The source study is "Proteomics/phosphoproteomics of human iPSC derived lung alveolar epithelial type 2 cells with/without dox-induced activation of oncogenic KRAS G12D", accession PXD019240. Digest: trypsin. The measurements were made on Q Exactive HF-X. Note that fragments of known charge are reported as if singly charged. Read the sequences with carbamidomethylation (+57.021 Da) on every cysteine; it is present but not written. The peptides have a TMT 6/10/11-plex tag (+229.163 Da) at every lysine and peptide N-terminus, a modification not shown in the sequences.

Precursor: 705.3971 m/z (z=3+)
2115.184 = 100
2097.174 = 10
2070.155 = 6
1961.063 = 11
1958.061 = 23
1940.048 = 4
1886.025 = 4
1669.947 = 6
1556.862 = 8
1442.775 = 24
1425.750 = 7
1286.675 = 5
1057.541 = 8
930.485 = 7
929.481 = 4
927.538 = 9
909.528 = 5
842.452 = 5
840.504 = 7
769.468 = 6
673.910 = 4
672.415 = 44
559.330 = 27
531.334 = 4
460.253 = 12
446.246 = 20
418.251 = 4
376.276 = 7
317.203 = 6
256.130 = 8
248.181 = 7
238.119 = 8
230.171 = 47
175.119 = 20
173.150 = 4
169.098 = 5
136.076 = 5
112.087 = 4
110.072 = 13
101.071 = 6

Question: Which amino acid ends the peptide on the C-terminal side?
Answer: The residue is arginine (R).

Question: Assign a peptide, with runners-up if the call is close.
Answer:
1) SEILPASLQSATARPTSR - 99%

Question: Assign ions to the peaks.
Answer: 101.071 Imm-Q; 112.087 Imm-R-NH3; 169.098 int PA; 175.119 y1; 230.171 cleaved tag; 238.119 int PAS-H2O; 256.130 int PAS; 317.203 b1; 418.251 a2; 446.246 b2; 460.253 y4; 531.334 a3; 559.330 b3; 672.415 b4; 769.468 b5; 840.504 b6; 842.452 y8-NH3; 909.528 b7-H2O; 927.538 b7; 929.481 y9-NH3; 1057.541 y10-NH3; 1425.750 y14-NH3; 1442.775 y14

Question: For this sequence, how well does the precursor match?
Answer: The error is 0.0 ppm, given a calculated m/z of 705.3971.

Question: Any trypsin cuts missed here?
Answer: Zero.

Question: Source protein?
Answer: Nuclear receptor coactivator 1 (NCOA1, Q15788), residues 847 to 864.